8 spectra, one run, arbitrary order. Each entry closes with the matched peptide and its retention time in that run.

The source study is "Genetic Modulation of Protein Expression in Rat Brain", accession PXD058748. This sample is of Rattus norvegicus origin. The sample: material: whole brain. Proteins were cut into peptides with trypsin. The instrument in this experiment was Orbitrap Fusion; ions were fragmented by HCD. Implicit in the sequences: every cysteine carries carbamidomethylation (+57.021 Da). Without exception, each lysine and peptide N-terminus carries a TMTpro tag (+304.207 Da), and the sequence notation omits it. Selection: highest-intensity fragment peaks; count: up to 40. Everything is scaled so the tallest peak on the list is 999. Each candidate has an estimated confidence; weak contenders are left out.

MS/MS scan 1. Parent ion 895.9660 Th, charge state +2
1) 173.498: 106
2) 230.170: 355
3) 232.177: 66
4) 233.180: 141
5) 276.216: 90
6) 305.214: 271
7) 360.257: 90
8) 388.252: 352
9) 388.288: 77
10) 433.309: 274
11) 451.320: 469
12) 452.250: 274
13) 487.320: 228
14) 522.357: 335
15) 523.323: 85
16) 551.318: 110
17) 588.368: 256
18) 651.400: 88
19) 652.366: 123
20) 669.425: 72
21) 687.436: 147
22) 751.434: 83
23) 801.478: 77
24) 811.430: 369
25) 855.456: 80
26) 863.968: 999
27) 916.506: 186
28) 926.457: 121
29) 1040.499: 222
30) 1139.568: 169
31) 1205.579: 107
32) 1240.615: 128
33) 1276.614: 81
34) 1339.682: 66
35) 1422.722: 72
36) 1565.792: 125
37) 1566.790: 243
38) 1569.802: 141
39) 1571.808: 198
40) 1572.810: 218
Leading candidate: M(ox)VTVNDCEAK - 0.99
Assignments: y1 = 451.320, y2 = 522.357, y3 = 651.400, y4 = 811.430, y5 = 926.457, y6 = 1040.499, y7 = 1139.568, y8 = 1240.615, y9 = 1339.682, b1 = 452.250, b2 = 551.318, b3 = 652.366, b4 = 751.434, y1-18 = 433.309, b2-64 = 487.320, b3-64 = 588.368, b4-64 = 687.436, b5-64 = 801.478, b6-64 = 916.506, b8-64 = 1205.579, b9-64 = 1276.614, a2 = 523.323, p-64^2 = 863.968, tag ion = 305.214
Retention time: 28.4 min

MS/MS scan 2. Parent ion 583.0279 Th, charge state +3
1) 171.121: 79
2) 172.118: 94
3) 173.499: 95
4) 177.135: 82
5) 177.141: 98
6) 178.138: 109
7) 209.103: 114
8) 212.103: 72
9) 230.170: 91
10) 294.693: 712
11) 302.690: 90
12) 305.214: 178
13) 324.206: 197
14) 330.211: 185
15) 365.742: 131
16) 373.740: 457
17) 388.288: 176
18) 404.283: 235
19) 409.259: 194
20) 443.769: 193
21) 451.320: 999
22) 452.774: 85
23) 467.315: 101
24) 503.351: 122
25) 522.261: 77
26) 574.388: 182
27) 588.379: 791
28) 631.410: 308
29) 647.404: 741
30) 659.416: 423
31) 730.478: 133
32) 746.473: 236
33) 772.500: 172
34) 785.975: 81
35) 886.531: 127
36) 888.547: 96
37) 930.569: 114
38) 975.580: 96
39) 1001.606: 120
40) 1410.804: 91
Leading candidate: LTLNPSATPPK - 0.90
Assignments: y1 = 451.320, y4^2 = 373.740, y5^2 = 409.259, y6^2 = 452.774, b4 = 746.473, y6-18 = 886.531, y6-18^2 = 443.769, tag ion = 305.214
Retention time: 88.4 min

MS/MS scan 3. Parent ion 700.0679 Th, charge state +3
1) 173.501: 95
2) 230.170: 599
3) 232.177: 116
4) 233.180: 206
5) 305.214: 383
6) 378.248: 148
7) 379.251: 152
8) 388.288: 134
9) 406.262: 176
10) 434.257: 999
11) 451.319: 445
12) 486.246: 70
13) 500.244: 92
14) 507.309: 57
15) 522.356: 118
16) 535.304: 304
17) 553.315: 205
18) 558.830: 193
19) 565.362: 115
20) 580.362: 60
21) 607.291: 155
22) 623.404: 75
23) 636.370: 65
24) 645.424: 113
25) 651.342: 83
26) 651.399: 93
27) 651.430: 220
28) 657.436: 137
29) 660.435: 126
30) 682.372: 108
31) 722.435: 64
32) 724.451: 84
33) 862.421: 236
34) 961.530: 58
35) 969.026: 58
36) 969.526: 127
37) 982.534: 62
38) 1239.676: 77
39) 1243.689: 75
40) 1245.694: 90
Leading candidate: TKYDEETTAK - 0.99
Assignments: y1 = 451.319, y2 = 522.356, y3 = 623.404, y4 = 724.451, y6 = 982.534, b1 = 406.262, b4^2 = 558.830, b5 = 1245.694, tag ion = 305.214
Retention time: 27.0 min

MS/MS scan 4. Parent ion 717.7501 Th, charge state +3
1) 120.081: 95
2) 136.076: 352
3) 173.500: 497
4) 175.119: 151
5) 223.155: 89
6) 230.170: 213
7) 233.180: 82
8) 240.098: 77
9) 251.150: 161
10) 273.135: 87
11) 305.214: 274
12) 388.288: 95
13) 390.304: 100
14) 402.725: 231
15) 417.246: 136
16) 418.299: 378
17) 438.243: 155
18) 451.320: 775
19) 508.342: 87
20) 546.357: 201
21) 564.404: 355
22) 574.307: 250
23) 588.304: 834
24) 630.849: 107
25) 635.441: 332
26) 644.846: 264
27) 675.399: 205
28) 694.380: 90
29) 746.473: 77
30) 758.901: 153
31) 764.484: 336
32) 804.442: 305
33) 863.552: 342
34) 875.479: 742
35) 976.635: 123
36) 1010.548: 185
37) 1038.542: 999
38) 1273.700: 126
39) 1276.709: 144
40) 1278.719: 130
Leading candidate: IQEEAYHLVEAIK - 0.99
Assignments: y1 = 451.320, y2 = 564.404, y3 = 635.441, y4 = 764.484, y5 = 863.552, y6 = 976.635, b1 = 418.299, b2 = 546.357, b3 = 675.399, b4 = 804.442, b5 = 875.479, b6 = 1038.542, b7^2 = 588.304, b8^2 = 644.846, b9^2 = 694.380, b10^2 = 758.901, y4-18 = 746.473, a1 = 390.304, a6 = 1010.548, int(HL-28) = 223.155, int(HL) = 251.150, imm(Y) = 136.076, tag ion = 305.214
Retention time: 93.4 min

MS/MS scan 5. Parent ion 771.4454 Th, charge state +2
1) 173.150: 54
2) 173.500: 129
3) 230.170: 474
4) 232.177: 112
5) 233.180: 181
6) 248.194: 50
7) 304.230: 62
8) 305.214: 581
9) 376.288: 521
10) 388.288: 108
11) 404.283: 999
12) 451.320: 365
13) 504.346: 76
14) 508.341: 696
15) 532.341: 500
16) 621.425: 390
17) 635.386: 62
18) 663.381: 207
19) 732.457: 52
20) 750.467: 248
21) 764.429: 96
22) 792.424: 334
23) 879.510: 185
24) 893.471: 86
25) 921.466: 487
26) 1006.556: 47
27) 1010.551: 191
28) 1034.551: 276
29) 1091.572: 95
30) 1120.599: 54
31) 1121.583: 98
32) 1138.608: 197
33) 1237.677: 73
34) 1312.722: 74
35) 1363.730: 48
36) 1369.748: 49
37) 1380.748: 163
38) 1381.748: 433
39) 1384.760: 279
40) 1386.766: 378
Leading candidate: VQMEELGK - 0.99
Assignments: y1 = 451.320, y2 = 508.341, y3 = 621.425, y4 = 750.467, y5 = 879.510, y6 = 1010.551, y7 = 1138.608, b1 = 404.283, b2 = 532.341, b3 = 663.381, b4 = 792.424, b5 = 921.466, b6 = 1034.551, b7 = 1091.572, y4-18 = 732.457, y7-18 = 1120.599, y7-17 = 1121.583, a1 = 376.288, a2 = 504.346, a3 = 635.386, a4 = 764.429, a5 = 893.471, a6 = 1006.556, tag ion = 305.214
Retention time: 51.7 min

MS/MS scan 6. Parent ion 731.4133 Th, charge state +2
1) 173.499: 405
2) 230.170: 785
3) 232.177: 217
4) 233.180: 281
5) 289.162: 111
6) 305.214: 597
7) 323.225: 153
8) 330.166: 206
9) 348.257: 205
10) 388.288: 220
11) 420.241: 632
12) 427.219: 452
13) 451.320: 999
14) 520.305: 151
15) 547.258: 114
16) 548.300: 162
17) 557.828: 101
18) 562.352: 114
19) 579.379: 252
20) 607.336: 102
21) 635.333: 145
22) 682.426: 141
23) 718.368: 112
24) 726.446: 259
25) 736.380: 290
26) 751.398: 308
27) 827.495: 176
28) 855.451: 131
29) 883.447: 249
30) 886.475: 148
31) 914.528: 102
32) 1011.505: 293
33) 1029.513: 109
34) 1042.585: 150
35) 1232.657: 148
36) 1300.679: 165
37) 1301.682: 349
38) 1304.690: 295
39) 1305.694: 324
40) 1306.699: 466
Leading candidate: DQSTFQK - 0.99
Assignments: y1 = 451.320, y2 = 579.379, y3 = 726.446, y4 = 827.495, y5 = 914.528, y6 = 1042.585, b1 = 420.241, b2 = 548.300, b3 = 635.333, b4 = 736.380, b5 = 883.447, b6 = 1011.505, y2-17 = 562.352, b4-18 = 718.368, a2 = 520.305, a3 = 607.336, a5 = 855.451, tag ion = 305.214
Retention time: 27.1 min

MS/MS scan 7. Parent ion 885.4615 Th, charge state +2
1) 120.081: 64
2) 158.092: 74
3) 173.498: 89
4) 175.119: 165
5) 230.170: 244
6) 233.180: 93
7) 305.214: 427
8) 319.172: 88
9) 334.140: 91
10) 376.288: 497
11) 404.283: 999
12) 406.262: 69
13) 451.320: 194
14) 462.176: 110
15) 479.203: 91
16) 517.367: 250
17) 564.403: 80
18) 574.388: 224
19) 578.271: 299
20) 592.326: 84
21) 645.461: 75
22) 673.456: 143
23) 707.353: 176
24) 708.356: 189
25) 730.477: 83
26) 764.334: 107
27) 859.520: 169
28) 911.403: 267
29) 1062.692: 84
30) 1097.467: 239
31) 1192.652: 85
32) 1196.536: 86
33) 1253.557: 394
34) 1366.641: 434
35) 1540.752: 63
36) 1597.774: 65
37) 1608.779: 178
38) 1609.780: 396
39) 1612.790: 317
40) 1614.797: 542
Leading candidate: VIGVGEFGEVCSGR - 0.99
Assignments: y1 = 175.119, y3 = 319.172, y4 = 479.203, y5 = 578.271, y7 = 764.334, y8 = 911.403, y10 = 1097.467, y11 = 1196.536, y12 = 1253.557, y13 = 1366.641, b1 = 404.283, b2 = 517.367, b3 = 574.388, b4 = 673.456, b5 = 730.477, b6 = 859.520, b9 = 1192.652, y1-17 = 158.092, y4-17 = 462.176, a1 = 376.288, a4 = 645.461, int(GEF) = 334.140, imm(F) = 120.081, tag ion = 305.214
Retention time: 68.1 min

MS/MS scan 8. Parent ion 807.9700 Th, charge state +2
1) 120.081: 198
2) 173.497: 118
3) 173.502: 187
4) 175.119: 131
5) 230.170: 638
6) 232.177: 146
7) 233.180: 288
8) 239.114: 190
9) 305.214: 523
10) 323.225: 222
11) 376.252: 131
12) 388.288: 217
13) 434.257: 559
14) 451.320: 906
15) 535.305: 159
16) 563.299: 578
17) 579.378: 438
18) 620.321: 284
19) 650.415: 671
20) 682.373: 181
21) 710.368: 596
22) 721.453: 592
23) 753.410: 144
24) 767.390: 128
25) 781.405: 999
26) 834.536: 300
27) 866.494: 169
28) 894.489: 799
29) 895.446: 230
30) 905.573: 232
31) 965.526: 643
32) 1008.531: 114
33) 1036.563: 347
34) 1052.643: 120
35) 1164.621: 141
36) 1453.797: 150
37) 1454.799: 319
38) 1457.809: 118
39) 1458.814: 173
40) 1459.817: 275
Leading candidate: EEFALAAQK - 0.99
Assignments: y1 = 451.320, y2 = 579.378, y3 = 650.415, y4 = 721.453, y5 = 834.536, y6 = 905.573, y7 = 1052.643, b1 = 434.257, b2 = 563.299, b3 = 710.368, b4 = 781.405, b5 = 894.489, b6 = 965.526, b7 = 1036.563, b8 = 1164.621, a2 = 535.305, a3 = 682.373, a4 = 753.410, a5 = 866.494, imm(F) = 120.081, tag ion = 305.214
Retention time: 56.5 min